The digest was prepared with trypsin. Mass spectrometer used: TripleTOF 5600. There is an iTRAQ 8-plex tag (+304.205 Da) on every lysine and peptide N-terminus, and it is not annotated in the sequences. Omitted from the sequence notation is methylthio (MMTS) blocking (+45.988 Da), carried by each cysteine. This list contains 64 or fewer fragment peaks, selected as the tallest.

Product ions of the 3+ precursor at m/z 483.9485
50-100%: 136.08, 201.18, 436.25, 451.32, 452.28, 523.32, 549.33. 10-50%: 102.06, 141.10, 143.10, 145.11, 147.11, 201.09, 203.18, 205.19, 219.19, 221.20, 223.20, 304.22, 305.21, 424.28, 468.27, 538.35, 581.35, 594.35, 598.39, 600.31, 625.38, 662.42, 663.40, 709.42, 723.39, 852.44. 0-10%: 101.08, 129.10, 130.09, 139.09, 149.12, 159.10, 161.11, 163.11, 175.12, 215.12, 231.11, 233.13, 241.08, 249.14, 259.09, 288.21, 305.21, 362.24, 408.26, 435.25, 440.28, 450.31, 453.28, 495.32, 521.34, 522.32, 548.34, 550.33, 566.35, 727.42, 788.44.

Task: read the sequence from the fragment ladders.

The precursor is at m/z 483.9485, its charge is 3+, and its neutral mass is 1448.824 Da.

Stepping through the y ions from the C-terminus, beginning from water plus a proton (19.018):
y1 451.32: +432.30 = K(+304.21)
y2 598.39: +147.07 = F
y3 727.42: +129.03 = E
End of the y ladder to MH+: 722.41 = an unresolved gap

The b ladder begins at 1.007 (a proton) and is read from the N-terminus:
b1 452.28: +451.27 = F with the terminal +304.21
b2 523.32: +71.04 = A
b3 594.35: +71.03 = A
b4 723.39: +129.04 = E
b5 852.44: +129.05 = E
Final b -> MH+ less water: 579.38 = a gap, perhaps F + K(+304.21)

The match is FAAEEFK (calculated mass 1448.812 Da).

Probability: 90%
Annotation: 305.21 intact tag, 424.28 a1, 451.32 y1, 452.28 b1, 495.32 a2, 523.32 b2, 566.35 a3, 581.35 y2-NH3, 594.35 b3, 598.39 y2, 709.42 y3-H2O, 723.39 b4, 727.42 y3, 852.44 b5